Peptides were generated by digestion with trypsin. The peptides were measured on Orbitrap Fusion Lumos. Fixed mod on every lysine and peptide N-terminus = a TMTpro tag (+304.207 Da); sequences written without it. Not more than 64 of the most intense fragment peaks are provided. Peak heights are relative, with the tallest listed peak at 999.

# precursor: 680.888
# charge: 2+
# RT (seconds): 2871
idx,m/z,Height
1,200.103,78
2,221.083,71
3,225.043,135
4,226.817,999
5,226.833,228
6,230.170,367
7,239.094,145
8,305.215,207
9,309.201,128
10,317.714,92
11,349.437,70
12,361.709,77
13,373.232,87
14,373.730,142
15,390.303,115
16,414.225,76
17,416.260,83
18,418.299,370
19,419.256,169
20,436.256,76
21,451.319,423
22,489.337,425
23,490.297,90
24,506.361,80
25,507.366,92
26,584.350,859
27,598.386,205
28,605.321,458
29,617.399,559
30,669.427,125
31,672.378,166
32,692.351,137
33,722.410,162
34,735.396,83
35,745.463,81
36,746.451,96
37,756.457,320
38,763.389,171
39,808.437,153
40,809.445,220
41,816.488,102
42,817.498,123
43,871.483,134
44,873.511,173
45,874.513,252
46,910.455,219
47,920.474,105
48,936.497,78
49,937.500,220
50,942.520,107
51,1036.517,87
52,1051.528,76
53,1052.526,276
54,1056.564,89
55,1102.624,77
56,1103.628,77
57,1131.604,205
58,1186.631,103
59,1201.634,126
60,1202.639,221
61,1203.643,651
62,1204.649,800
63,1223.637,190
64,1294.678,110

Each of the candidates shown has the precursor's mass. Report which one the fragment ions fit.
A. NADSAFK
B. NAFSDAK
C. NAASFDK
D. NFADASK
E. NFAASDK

Candidate A, NADSAFK.

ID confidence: 99%
Fragment annotation: intact tag = 305.215 | b(1) = 419.256 | y(1) = 451.319 | b(2) = 490.297 | y(2) = 598.386 | b(3) = 605.321 | y(3) = 669.427 | precursor-NH3^2 = 672.378 | b(4) = 692.351 | a(5) = 735.396 | y(4) = 756.457 | b(5) = 763.389 | y(5) = 871.483 | b(6) = 910.455 | y(6) = 942.520
Likely interfering peptide: LAQQAGIDQSHPALQR, charge 3, m/z 679.71; its peaks: y(3) = 416.260 | b(2) = 489.337 | y(5) = 584.350 | y(7) = 808.437 | b(5) = 816.488 | b(6) = 873.511 | y(8) = 936.497 | y(9) = 1051.528